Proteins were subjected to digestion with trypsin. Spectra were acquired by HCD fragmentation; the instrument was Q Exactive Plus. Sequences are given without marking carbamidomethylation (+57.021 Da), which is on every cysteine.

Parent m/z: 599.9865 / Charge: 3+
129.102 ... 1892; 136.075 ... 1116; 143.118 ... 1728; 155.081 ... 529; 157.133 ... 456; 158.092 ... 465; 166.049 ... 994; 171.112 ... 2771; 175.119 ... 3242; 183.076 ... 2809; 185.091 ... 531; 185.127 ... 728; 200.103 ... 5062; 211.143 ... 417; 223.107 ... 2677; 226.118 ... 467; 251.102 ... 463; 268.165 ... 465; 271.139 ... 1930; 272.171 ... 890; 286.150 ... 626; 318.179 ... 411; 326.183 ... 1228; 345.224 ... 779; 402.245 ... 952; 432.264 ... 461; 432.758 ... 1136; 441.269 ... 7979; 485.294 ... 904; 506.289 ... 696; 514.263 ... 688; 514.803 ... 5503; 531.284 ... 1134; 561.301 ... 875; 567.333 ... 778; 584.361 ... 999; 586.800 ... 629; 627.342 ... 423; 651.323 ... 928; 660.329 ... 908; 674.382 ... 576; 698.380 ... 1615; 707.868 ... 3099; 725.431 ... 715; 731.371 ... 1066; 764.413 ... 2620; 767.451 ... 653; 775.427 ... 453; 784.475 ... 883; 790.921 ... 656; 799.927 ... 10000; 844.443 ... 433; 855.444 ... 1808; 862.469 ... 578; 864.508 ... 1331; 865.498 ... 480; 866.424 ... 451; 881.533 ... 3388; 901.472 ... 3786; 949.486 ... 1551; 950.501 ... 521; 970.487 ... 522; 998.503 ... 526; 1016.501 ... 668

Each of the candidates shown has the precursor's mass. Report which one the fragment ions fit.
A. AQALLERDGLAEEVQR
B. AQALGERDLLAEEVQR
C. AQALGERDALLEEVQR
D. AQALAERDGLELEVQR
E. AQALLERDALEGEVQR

A

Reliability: 99%
Peak labels: 175.119 y1, 402.245 y3, 531.284 y4, 660.329 y5, 731.371 y6, 844.443 y7, 901.472 y8, 1016.501 y9, 586.800 y10++, 651.323 y11++, 707.868 y12++, 764.413 y13++, 799.927 y14++, 200.103 b2, 271.139 b3, 158.092 y1-NH3, 286.150 y2-NH3, 514.263 y4-NH3, 790.921 y14-H2O++, 855.444 y15-NH3++, 183.076 b2-NH3, 561.301 b11-NH3++, 143.118 int. GL-CO, 157.133 int. AL-CO, 171.112 int. GL, 185.127 int. AL